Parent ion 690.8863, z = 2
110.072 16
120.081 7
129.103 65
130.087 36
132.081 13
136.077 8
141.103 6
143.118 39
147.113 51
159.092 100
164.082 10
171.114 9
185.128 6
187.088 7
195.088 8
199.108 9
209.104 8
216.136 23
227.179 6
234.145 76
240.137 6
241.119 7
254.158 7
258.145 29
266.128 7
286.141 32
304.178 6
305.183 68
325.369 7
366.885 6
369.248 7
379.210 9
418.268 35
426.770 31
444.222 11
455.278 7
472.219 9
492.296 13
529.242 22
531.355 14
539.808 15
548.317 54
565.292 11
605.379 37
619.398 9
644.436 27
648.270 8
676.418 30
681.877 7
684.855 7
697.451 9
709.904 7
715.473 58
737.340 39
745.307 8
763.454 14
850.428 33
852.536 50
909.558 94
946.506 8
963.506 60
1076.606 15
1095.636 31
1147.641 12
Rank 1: N(deam)GLWGHALLLASK
Certainty: 99%
PTMs: deamidation on N1
Elemental formula: C64H101N17O17
Monoisotopic mass: 1379.7561 Da
Explained intensity: 79%
Protein: Protein transport protein Sec16A (SEC16A, O15027)
Order taken from the database: N1-L3
Peaks accounted for:
m/z 147.113: y1
m/z 234.145: y2
m/z 305.183: y3
m/z 418.268: y4
m/z 531.355: y5
m/z 644.436: y6
m/z 715.473: y7
m/z 852.536: y8
m/z 426.770: y8²⁺
m/z 909.558: y9
m/z 455.278: y9²⁺
m/z 1095.636: y10
m/z 548.317: y10²⁺
m/z 286.141: b3
m/z 472.219: b4
m/z 529.242: b5
m/z 737.340: b7
m/z 850.428: b8
m/z 963.506: b9
m/z 129.103: y1-H2O
m/z 130.087: y1-NH3
m/z 216.136: y2-H2O
m/z 539.808: y10-NH3²⁺
m/z 258.145: a3
m/z 681.877: p-H2O²⁺
m/z 143.118: GL-CO internal
m/z 171.114: GL internal
m/z 185.128: AL internal
m/z 195.088: GH internal
m/z 209.104: HA internal
m/z 227.179: LL internal
m/z 266.128: GHA internal
m/z 379.210: GHAL internal
m/z 110.072: immonium H
m/z 159.092: immonium W

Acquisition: The material is from Homo sapiens. enzyme=trypsin. Ion dissociation was performed by HCD.